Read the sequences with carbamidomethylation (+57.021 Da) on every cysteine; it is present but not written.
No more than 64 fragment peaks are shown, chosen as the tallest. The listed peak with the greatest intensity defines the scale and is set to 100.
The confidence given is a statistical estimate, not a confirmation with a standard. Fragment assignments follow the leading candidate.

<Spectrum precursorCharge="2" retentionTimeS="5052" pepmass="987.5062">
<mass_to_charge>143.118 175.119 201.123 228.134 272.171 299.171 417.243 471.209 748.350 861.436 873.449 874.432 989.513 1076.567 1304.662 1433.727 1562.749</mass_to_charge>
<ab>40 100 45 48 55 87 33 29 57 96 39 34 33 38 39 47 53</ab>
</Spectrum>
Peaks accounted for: a2 (143.118), y1 (175.119), internal-IS (201.123), b3 (228.134), b4 (299.171), y3 (417.243), y6 (748.350), y7 (861.436), y8 (989.513), y9 (1076.567), y11 (1304.662), y12 (1433.727), y13 (1562.749)
Candidate: AVGALEEDISKLTDDELR (99%)
Chemical formula: C83H140N22O33 | Calculated mass: 1972.9953 Da | Intensity explained: 82% | Bond coverage: 11 of 17 | Protein: Protein translocase subunit SecA (secA, A0AAJ5V9M0) | Measured neutral mass: 1972.998 Da | Order taken from the database: A1-G3, D8-I9, T13-D15, E16-L17

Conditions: The sample originates from Microbacterium sp. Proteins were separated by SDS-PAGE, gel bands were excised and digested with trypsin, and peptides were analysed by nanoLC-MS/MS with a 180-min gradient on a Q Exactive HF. Protease: trypsin. The experiment used Q Exactive HF as its mass spectrometer.